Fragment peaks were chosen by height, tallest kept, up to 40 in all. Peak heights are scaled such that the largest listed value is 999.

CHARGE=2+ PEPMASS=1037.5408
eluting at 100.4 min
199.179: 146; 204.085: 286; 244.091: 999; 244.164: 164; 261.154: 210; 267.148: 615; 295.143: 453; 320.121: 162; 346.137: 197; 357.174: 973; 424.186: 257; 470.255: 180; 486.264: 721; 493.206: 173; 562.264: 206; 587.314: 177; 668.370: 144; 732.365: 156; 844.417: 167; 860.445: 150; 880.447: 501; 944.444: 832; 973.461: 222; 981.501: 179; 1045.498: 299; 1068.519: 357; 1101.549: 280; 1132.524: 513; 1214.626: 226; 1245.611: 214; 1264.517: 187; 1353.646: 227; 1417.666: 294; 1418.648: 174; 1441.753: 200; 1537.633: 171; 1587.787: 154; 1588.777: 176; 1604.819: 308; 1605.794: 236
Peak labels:
b2 244.091
y2 261.154
b3 357.174
b4 470.255
y4 486.264
y5 587.314
y7 844.417
b7 860.445
y8 973.461
y9 1101.549
y10 1214.626
y12 1441.753
y13-NH3 1587.787
y13 1604.819
Interpretation: DQLIYNLLKEEQTPQNK
Confidence: almost certain, 99%
Runners-up: n/a
PTMs: none | Molecular formula: C91H148N24O31 | Monoisotopic mass: 2073.0742 Da | Precursor error: -3.5 ppm | Organism: Homo sapiens | Neutral mass: 2073.067 Da | Stretches of unproven order: D1-Q2, N6-L7, E11-Q12, P14-Q15, N16-K17

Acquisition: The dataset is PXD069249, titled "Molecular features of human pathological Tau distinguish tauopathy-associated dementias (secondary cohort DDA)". Source organism: Homo sapiens. The enzyme used for digestion was trypsin. Instrument: Q Exactive HF, HCD.